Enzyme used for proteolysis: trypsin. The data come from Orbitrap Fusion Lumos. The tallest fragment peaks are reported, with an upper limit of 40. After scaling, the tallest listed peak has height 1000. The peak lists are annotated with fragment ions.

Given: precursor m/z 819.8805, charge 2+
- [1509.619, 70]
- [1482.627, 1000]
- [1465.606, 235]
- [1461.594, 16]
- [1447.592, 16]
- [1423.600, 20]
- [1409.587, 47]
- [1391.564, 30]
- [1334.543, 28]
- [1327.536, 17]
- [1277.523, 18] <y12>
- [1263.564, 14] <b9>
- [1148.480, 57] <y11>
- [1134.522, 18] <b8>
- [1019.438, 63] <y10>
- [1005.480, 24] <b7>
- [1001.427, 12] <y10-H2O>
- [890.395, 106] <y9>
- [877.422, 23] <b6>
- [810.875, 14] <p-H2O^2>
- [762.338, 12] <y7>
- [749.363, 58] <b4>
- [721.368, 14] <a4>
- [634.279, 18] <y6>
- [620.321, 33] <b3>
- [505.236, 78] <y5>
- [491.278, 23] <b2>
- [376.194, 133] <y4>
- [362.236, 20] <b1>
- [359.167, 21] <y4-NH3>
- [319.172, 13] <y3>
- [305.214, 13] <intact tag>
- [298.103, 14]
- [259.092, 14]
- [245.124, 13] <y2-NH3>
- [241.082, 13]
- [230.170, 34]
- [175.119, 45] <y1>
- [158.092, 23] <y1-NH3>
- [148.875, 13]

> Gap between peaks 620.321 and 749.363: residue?
Gap of 129.042 observed, consistent with residue mass 129.043 for glutamate (E).

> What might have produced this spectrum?
[+304.2071]-GEEEAGQEEGGSR
Reliability: almost certain

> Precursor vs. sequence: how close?
The m/z should be 819.8800 in theory, so the error is +0.7 ppm.

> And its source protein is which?
E3 ubiquitin-protein ligase HUWE1 (Huwe1, Q7TMY8), residues 1300 to 1312.

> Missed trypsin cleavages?
No site was missed.